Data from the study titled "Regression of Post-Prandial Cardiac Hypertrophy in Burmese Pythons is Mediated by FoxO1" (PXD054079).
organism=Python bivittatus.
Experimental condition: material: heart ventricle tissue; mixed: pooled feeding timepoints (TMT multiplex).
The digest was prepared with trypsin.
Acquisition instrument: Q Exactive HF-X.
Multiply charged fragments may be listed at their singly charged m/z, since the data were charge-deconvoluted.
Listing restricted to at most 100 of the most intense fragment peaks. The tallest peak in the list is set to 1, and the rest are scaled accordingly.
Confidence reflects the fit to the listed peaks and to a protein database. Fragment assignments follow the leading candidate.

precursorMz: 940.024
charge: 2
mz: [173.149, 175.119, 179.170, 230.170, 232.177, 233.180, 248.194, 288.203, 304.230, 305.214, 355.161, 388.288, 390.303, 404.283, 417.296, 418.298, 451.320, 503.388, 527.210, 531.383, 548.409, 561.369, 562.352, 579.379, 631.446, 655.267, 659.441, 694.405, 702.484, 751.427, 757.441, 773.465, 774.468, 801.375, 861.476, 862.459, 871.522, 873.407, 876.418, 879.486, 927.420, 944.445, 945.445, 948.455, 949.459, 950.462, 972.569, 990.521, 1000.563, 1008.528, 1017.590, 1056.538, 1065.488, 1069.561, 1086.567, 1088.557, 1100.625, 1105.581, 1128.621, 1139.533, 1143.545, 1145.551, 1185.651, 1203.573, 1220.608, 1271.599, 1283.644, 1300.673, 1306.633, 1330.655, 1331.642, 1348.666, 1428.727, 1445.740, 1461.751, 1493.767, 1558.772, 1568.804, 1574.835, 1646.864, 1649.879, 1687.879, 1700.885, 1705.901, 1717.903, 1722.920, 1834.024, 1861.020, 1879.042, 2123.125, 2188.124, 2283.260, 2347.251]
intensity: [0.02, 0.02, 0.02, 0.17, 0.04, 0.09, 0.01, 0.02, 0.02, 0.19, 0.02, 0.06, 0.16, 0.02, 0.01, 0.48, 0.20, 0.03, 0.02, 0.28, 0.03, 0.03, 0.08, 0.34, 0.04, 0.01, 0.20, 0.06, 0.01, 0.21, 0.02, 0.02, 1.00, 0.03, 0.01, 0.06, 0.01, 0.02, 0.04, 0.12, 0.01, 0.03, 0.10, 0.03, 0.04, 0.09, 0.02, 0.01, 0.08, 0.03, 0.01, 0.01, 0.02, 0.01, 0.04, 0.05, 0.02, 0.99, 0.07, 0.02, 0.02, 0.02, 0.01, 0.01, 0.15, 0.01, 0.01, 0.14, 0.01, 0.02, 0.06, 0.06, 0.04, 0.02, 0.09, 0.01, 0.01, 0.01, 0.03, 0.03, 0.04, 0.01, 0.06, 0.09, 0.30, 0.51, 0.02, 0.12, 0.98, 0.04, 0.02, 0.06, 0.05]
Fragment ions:
mz,ion
451.320,y1
579.379,y2
694.405,y3
751.427,y4
879.486,y5
1008.528,y6
1105.581,y7
1220.608,y8
1348.666,y9
1461.751,y10
418.298,b1
531.383,b2
659.441,b3
774.468,b4
871.522,b5
1000.563,b6
1128.621,b7
1185.651,b8
1300.673,b9
1428.727,b10
561.369,y2-H2O
562.352,y2-NH3
861.476,y5-H2O
862.459,y5-NH3
990.521,y6-H2O
1088.557,y7-NH3
1203.573,y8-NH3
1330.655,y9-H2O
1331.642,y9-NH3
757.441,b4-NH3
1283.644,b9-NH3
390.303,a1
503.388,a2
631.446,a3
972.569,a6
1100.625,a7
1879.042,parent
355.161,internal PEQ
527.210,internal PEQGD
655.267,internal PEQGDQ
305.214,tag ion
Potential peptides:
#1 (tmtpro)-LLQDPEQGDQK(tmtpro) | 99%
Share of listed intensity explained: 71%; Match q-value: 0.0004; Protein's organism: Python bivittatus; Observed mass: 1878.033 Da